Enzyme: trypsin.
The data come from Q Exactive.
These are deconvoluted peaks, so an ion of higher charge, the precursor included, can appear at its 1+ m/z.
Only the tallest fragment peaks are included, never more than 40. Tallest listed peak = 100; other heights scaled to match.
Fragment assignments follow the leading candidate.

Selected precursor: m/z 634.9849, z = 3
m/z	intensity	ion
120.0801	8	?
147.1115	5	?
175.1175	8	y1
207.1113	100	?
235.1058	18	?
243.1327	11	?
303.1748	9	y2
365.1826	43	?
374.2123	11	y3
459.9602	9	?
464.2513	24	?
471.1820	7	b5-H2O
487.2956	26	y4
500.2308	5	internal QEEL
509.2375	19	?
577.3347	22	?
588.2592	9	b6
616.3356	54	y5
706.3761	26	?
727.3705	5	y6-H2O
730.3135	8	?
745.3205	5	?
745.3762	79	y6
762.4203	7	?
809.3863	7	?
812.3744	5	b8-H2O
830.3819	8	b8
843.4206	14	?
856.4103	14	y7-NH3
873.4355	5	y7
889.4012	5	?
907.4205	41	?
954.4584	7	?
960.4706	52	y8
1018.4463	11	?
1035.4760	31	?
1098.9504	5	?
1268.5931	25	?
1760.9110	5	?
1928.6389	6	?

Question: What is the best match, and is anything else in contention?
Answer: SDGTQVLEISQEELAQR
P(correct): 0.99
Other possibilities: nothing close